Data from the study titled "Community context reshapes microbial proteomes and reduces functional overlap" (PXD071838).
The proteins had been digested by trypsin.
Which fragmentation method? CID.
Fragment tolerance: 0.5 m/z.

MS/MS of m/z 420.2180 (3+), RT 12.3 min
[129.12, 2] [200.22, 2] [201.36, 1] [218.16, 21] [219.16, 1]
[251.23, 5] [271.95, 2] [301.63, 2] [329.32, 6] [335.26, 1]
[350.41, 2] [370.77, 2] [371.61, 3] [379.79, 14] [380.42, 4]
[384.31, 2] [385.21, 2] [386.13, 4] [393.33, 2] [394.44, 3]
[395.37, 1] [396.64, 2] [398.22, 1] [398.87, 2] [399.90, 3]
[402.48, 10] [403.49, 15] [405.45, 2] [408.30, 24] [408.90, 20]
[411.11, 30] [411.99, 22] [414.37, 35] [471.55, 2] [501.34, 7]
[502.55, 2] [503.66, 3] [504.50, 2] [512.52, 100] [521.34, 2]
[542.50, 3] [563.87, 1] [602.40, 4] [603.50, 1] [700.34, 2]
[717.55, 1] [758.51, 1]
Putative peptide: VRTNADTPADAK, almost certain, 99%
Chemical formula: C51H87N17O20
Theoretical neutral mass: 1257.6313 Da
Matched intensity: 51%
Bond coverage: 4 of 11
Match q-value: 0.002
Measured neutral mass: 1257.632 Da
What each peak is:
218.16  y2
251.23  y5++
271.95  b5++
370.77  b7-H2O++
379.79  b7++
414.37  precursor-H2O+++
501.34  y5
512.52  b10-H2O++
542.50  b5
602.40  y6
603.50  y6 13C